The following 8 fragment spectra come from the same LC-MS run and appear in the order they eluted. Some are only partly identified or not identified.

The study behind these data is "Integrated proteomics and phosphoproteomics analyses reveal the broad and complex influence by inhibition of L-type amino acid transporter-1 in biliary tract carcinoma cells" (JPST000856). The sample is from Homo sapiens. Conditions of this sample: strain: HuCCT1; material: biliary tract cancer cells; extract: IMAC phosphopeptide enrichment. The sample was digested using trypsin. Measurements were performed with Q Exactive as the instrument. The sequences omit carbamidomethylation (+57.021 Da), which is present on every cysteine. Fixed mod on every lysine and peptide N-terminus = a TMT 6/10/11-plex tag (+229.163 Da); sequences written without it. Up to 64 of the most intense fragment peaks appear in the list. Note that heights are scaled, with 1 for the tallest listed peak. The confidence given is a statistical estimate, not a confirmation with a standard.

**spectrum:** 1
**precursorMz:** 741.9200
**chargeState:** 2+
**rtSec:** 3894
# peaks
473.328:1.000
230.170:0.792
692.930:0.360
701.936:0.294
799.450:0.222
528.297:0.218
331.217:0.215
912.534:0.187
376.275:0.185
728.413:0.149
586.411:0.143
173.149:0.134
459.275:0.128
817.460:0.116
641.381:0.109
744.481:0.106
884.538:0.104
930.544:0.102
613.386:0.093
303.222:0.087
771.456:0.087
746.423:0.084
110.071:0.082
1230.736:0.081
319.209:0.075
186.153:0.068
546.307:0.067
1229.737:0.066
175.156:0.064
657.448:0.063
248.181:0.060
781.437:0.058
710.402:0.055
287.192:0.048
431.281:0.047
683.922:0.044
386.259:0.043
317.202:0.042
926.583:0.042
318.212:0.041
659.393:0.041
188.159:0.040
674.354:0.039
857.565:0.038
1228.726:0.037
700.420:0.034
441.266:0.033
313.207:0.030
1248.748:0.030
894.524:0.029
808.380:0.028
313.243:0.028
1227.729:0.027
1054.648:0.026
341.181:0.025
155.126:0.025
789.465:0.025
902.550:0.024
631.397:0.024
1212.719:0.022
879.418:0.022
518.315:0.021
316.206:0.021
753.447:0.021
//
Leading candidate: TQS(+79.97)LSALPK - good
Monoisotopic mass: 1481.8260 Da
Species: Homo sapiens
Stretches of unproven order: none
Peak labels: 230.170: intact tag, 303.222: a1, 331.217: b1, 376.275: y1, 431.281: a2, 441.266: b2-H2O, 459.275: b2, 473.328: y2, 528.297: b3-H3PO4, 586.411: y3, 641.381: b4-H3PO4, 657.448: y4, 692.930: precursor-H3PO4^2+, 728.413: b5-H3PO4, 744.481: y5, 799.450: b6-H3PO4, 808.380: b5-H2O, 857.565: y6, 879.418: b6-H2O, 912.534: b7-H3PO4, 926.583: y7-H3PO4, 1054.648: y8-H3PO4

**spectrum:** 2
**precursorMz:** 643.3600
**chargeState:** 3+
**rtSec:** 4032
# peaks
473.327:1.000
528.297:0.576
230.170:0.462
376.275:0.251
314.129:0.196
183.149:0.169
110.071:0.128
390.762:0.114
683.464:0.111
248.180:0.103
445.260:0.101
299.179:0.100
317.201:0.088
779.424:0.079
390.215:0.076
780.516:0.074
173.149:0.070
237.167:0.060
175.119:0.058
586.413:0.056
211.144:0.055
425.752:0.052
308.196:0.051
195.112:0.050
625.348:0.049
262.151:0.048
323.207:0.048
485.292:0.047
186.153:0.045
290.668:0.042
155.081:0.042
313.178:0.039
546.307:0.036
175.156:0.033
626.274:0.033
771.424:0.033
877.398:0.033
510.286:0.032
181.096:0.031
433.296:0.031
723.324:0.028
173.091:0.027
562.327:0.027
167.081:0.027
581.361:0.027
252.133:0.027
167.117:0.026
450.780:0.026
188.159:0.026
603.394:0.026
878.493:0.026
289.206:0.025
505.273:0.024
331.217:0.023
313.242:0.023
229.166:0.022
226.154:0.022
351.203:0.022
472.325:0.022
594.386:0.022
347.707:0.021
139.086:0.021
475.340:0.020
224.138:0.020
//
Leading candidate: SQT(+79.97)PPGVATPPIPK - firm
Monoisotopic mass: 1927.0586 Da
Species: Homo sapiens
Stretches of unproven order: P5-G6, V7-T9
Peak labels: 155.081: int PG, 167.117: int PP-CO, 173.091: int AT, 183.149: int PI-CO, 195.112: int PP, 211.144: int PI, 230.170: intact tag, 237.167: y2^2+, 252.133: int PPG, 289.206: a1, 308.196: int PPI, 317.201: b1, 351.203: int PPGV, 376.275: y1, 390.762: y5^2+, 445.260: b2, 473.327: y2, 528.297: b3-H3PO4, 586.413: y3, 625.348: b4-H3PO4, 626.274: b3, 683.464: y4, 723.324: b4, 779.424: b6-H3PO4, 780.516: y5, 877.398: b6, 878.493: b7-H3PO4

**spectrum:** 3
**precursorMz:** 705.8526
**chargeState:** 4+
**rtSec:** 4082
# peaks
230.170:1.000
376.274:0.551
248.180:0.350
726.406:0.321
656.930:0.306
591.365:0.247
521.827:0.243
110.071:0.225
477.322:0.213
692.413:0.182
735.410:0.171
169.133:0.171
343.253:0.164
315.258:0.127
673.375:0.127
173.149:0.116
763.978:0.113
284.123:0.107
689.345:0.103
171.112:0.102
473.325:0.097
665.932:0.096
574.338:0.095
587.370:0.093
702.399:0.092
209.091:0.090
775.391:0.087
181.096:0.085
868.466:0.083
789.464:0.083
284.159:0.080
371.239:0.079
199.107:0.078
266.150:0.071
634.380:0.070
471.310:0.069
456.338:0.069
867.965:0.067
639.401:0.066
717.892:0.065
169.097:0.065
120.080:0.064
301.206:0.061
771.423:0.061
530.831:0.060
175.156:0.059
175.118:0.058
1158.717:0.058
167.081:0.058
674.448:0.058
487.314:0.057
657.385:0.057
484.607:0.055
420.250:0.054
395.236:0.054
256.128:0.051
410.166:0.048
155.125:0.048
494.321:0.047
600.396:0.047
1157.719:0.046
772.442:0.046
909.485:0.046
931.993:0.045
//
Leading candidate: ILCKS(+79.97)PQSDPADT(+79.97)PTNTK - fair; alternatively ILCKS(+79.97)PQS(+79.97)DPADTPTNTK - speculative
The fragments leave the site open.
Species: Homo sapiens
Peak labels (top candidate): 230.170: intact tag, 284.123: int DPA, 315.258: a1, 343.253: b1, 376.274: y1, 395.236: y5^2+, 456.338: b2, 477.322: y2, 487.314: b4^2+, 521.827: b5-H3PO4^2+, 574.338: y3-NH3, 591.365: y3, 634.380: b7-H3PO4^2+, 692.413: y4, 735.410: b9-H3PO4^2+, 772.442: y5-NH3, 775.391: b9-H2O^2+, 789.464: y5

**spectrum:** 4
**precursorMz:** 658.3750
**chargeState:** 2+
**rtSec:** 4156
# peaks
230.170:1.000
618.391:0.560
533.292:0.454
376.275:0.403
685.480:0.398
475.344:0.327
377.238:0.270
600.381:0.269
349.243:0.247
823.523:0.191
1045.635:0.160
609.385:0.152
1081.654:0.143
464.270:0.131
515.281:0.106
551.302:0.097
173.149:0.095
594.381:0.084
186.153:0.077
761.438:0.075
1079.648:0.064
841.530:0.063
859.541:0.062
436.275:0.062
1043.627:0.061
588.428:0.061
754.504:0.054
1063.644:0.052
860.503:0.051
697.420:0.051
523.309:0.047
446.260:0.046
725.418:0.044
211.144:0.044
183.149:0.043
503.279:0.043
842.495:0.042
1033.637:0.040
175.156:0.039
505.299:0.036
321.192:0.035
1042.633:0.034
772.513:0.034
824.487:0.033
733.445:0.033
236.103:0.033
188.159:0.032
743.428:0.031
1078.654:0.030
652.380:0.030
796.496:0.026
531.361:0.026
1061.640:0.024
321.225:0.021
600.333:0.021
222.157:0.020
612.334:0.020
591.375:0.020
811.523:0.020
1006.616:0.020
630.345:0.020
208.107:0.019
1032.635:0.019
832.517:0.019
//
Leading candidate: FSS(+79.97)PIVK - good
Monoisotopic mass: 1314.7354 Da
Species: Homo sapiens
Stretches of unproven order: none
Peak labels: 183.149: int PI-CO, 211.144: int PI, 230.170: intact tag, 349.243: a1, 376.275: y1, 377.238: b1, 436.275: a2, 446.260: b2-H2O, 464.270: b2, 475.344: y2, 533.292: b3-H3PO4, 588.428: y3, 609.385: precursor-H3PO4^2+, 630.345: b4-H3PO4, 685.480: y4, 743.428: b5-H3PO4, 754.504: y5-H3PO4, 841.530: y6-H3PO4, 842.495: b6-H3PO4

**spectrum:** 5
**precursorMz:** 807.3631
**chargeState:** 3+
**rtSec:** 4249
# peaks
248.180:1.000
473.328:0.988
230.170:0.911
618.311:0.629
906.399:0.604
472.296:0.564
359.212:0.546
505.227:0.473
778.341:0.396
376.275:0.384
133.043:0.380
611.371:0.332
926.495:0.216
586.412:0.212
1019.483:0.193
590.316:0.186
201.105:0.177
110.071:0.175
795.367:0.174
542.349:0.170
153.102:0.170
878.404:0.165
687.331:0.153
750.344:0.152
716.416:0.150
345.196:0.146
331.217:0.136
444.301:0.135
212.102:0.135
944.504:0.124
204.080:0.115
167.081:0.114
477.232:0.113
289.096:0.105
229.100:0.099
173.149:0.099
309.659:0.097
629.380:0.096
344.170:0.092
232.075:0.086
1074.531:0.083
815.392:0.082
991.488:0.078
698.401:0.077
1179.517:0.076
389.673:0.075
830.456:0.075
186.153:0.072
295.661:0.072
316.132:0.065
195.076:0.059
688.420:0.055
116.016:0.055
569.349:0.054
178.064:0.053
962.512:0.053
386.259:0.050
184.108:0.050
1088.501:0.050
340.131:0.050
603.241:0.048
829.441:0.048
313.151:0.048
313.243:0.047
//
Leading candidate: DCLCQLCAQPMSSS(+79.97)PK - good
Monoisotopic mass: 2419.0811 Da
Species: Homo sapiens
Stretches of unproven order: A8-S14
Peak labels: 133.043: imm. C(cam), 230.170: intact tag, 316.132: int PMS, 345.196: b1, 376.275: y1, 473.328: y2, 477.232: a2, 505.227: b2, 542.349: y3-H3PO4, 590.316: a3, 618.311: b3, 629.380: y4-H3PO4, 716.416: y5-H3PO4, 750.344: a4, 778.341: b4, 878.404: a5, 906.399: b5, 944.504: y7-H3PO4, 991.488: a6, 1019.483: b6, 1179.517: b7

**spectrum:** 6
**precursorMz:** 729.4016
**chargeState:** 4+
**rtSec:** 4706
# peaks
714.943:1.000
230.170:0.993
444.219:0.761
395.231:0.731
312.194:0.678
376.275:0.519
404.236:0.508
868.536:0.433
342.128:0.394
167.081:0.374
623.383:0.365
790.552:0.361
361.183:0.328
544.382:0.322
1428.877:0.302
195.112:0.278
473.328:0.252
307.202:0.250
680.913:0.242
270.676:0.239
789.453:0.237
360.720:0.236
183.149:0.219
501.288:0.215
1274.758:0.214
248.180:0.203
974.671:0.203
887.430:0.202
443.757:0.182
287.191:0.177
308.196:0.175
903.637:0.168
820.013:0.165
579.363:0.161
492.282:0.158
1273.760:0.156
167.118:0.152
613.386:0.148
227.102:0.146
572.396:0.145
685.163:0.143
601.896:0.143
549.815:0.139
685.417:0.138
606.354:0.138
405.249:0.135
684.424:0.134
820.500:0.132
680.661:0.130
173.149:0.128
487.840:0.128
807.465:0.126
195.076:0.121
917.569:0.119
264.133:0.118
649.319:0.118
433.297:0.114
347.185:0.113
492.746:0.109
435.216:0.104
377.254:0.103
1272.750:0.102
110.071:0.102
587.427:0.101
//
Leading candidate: GPRT(+79.97)PS(+79.97)PPPPIPEDIALGKK - firm
Monoisotopic mass: 2913.5739 Da
Species: Homo sapiens
Stretches of unproven order: P2-R3, P5-P8, P10-I11, P12-E13, G18-K19
Peak labels: 167.118: int PP-CO, 195.112: int PP, 227.102: int PE, 230.170: intact tag, 270.676: b3^2+, 287.191: b1, 308.196: int PPI, 312.194: b4-H3PO4^2+, 342.128: int PED, 360.720: b5-H3PO4^2+, 361.183: b4^2+, 376.275: y1, 405.249: int PPPI, 444.219: b6-H3PO4^2+, 487.840: y5^2+, 492.746: b7-H3PO4^2+, 544.382: y6^2+, 579.363: y12^3+, 601.896: y7^2+, 623.383: b4-H3PO4, 649.319: int PPIPED, 714.943: y9^2+, 790.552: y3, 820.013: y11^2+, 868.536: y12^2+, 887.430: b6-H3PO4, 903.637: y4, 974.671: y5, 1428.877: y9

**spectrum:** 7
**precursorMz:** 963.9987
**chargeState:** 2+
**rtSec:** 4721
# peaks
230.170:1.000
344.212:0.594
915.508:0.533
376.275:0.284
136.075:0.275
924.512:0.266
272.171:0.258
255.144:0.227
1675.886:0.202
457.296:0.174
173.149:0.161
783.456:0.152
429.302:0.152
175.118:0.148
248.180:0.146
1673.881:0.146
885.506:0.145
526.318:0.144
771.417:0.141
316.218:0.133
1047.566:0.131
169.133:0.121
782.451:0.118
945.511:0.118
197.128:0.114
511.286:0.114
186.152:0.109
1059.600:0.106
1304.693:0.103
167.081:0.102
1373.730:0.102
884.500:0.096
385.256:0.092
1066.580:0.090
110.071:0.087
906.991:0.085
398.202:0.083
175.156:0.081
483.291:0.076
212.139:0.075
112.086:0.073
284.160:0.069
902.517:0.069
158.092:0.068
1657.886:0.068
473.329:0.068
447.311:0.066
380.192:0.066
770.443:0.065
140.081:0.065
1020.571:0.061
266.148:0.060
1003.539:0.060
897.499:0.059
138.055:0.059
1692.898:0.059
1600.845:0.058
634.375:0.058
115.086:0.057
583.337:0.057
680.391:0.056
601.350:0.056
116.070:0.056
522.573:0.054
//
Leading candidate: NLSGS(+79.97)TLYPVSNIPR - tentative; alternatively NLSGST(+79.97)LYPVSNIPR - speculative; alternatively NLS(+79.97)GSTLYPVSNIPR - speculative
The fragments leave the site open.
Species: Homo sapiens
Peak labels (top candidate): 112.086: imm. R-NH3, 136.075: imm. Y, 158.092: y1-NH3, 175.118: y1, 230.170: intact tag, 255.144: y2-NH3, 266.148: int PVS-H2O, 272.171: y2, 284.160: int PVS, 316.218: a1, 344.212: b1, 385.256: y3, 398.202: int PVSN, 429.302: a2, 457.296: b2, 511.286: int PVSNI, 526.318: b3-H2O, 583.337: b4-H2O, 601.350: b4, 771.417: b6-H3PO4, 782.451: y7, 884.500: b7-H3PO4, 945.511: y8, 1047.566: b8-H3PO4

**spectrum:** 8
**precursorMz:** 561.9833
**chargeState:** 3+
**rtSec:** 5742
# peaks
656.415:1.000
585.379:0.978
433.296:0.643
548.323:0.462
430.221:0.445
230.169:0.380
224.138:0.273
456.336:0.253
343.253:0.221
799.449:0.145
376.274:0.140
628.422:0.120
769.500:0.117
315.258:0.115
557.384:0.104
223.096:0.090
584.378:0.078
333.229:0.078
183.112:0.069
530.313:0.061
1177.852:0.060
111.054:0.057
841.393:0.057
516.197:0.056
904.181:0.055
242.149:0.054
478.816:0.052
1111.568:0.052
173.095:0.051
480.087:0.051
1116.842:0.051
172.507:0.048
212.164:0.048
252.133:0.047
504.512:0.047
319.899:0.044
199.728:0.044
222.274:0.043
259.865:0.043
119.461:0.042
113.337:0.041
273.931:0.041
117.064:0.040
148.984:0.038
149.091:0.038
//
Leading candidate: LLEAIS(+79.97)SLDGK - tentative; alternatively LLEAISS(+79.97)LDGK - tentative
The fragments leave the site open.
Species: Homo sapiens
Peak labels (top candidate): 230.169: intact tag, 315.258: a1, 343.253: b1, 376.274: y1, 433.296: y2, 456.336: b2, 530.313: y3-H2O, 548.323: y3, 557.384: a3, 585.379: b3, 628.422: a4, 656.415: b4, 769.500: b5